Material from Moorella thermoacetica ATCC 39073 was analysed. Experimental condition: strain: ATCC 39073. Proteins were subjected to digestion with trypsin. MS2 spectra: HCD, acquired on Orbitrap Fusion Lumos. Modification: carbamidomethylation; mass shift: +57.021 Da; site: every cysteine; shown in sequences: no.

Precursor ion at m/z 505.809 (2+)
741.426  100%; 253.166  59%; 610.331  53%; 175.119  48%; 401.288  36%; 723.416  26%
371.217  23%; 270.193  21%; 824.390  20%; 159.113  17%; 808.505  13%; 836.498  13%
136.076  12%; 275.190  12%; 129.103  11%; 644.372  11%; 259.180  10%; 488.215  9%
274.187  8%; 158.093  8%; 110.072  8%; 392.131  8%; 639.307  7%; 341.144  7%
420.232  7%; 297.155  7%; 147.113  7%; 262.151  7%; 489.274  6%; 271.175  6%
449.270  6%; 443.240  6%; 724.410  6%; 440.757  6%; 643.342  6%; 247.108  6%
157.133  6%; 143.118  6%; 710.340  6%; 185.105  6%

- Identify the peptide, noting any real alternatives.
  LRPGADIIR
Assignment confidence: 0.99

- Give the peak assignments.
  {"175.119": "y1 +R", "401.288": "y3 +II", "644.372": "y6 +GAD", "741.426": "y7 +P", "371.217": "y7++", "449.270": "y8++ +R", "270.193": "b2 +LR", "610.331": "b6", "723.416": "b7 +I", "836.498": "b8 +I", "158.093": "y1-NH3", "271.175": "y2-NH3", "440.757": "y8-NH3++", "253.166": "b2-NH3", "297.155": "b6-NH3++", "808.505": "a8", "341.144": "int(PGAD)"}

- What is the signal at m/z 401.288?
  Assignment for m/z 401.288: y3, i.e. the last 3 residues (IIR), charge 1+.

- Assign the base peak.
  That's y7 at m/z 741.426, in other words the last 7 residues (PGADIIR), charge 1+.

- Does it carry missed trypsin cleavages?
  No, none.

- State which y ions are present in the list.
  y1, y3, y6, y7 and y8.